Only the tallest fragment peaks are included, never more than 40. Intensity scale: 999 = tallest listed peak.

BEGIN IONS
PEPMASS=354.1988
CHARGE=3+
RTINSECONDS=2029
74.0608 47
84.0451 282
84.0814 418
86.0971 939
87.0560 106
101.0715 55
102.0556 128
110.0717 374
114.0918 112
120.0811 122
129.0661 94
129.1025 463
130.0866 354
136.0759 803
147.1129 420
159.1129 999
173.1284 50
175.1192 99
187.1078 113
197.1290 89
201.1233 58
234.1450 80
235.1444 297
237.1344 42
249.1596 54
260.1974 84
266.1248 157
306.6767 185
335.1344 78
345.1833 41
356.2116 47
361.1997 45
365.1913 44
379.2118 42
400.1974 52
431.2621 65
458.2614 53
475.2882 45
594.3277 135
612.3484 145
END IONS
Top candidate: SVYVHQLSK (high, 99%)
Modified residues: none
Formula: C48H77N13O14
Theoretical neutral mass: 1059.5713 Da
Error: +3.1 ppm
Protein match: Ribosome biogenesis protein BOP1 homolog (Y48B6A.1, Q9U2A9)
Protein's organism: Caenorhabditis elegans
Precursor neutral mass: 1059.575 Da
Ions assigned: [(159.1129, "a2"), (86.0971, "immonium L/I"), (136.0759, "immonium Y"), (129.1025, "y1-H2O"), (147.1129, "y1"), (84.0814, "immonium K-NH3"), (110.0717, "immonium H"), (130.0866, "y1-NH3"), (84.0451, "immonium Q-NH3"), (306.6767, "y5^2"), (266.1248, "int(HQ)"), (612.3484, "y5"), (187.1078, "b2"), (234.1450, "y2"), (201.1233, "int(LS)"), (101.0715, "immonium Q"), (458.2614, "y4-NH3"), (400.1974, "int(YVH)"), (173.1284, "int(LS-CO)"), (356.2116, "y6^2"), (74.0608, "y1^2"), (475.2882, "y4"), (365.1913, "int(VHQ)"), (379.2118, "int(HQL)"), (237.1344, "int(VH)")]

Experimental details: The study covers Caenorhabditis elegans and Homo sapiens. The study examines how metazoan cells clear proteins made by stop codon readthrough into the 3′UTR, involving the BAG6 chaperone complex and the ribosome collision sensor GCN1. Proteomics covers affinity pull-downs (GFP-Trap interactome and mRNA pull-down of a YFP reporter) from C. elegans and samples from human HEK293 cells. The protease used was trypsin. Acquisition details: instrument Q Exactive HF, fragmentation HCD.